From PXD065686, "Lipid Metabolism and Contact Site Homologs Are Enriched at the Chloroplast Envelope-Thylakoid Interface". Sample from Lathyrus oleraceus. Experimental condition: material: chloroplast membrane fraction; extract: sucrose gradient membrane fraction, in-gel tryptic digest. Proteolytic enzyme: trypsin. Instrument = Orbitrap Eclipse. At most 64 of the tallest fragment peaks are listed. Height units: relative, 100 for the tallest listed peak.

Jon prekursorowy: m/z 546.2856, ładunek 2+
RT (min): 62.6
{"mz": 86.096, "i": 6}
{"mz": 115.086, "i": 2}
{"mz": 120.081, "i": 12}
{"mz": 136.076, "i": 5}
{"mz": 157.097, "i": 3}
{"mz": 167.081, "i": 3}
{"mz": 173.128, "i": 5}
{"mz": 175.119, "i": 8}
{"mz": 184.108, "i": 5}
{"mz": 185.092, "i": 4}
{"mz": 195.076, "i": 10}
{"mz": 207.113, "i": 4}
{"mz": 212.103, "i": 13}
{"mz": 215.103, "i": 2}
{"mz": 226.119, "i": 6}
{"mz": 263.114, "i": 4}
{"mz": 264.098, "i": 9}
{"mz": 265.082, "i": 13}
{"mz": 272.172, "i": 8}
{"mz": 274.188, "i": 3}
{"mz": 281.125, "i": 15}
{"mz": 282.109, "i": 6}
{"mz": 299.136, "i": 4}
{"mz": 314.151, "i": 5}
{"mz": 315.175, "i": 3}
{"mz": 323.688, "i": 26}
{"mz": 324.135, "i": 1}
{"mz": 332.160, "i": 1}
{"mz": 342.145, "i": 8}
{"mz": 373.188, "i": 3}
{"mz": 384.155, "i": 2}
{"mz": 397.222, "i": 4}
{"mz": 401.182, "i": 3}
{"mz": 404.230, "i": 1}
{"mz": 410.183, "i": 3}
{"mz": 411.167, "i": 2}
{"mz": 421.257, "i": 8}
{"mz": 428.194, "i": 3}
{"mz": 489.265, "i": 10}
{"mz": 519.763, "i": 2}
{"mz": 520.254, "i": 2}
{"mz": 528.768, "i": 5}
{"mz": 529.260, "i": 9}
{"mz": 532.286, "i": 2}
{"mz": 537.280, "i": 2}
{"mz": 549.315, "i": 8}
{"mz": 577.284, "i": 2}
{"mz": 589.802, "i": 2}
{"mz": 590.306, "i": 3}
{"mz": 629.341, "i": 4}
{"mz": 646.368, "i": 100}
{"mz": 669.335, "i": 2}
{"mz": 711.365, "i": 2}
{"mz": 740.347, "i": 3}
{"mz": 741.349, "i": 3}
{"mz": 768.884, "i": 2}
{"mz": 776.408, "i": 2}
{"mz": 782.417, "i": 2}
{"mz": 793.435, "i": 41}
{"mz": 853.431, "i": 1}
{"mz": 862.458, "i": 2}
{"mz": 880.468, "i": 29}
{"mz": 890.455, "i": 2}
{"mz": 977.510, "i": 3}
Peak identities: 646.37 is y5; 793.44 is y6; 880.47 is y7; 323.69 is y5^2; 281.13 is b3-H2O; 212.10 is b2; 120.08 is Imm-F; 489.27 is y8^2; 195.08 is b2-NH3; 175.12 is y1; 549.32 is y4; 421.26 is y3; 282.11 is b3-NH3; 226.12 is internal PQ; 314.15 is internal PSF-H2O; 184.11 is a2; 299.14 is b3; 629.34 is y5-NH3; 185.09 is internal PS; 397.22 is y6^2; 274.19 is y2; 373.19 is internal FPQ; 315.18 is y5-NH3^2; 167.08 is internal PS-H2O; 428.19 is b4-H2O; 157.10 is internal PS-CO; 862.46 is y7-H2O; 537.28 is prec-H2O^2; 520.25 is internal FPQF; 532.29 is y4-NH3; 776.41 is y6-NH3; 404.23 is y3-NH3; 332.16 is internal PSF
Peptide call: NPSFPQFVR - 0.99
Chemical formula: C51H74N14O13
Precursor error: +0.6 ppm
Matched intensity: 74%
Bond coverage: 8 of 8
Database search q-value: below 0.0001
Observed mass: 1090.557 Da
Stretches of unproven order: none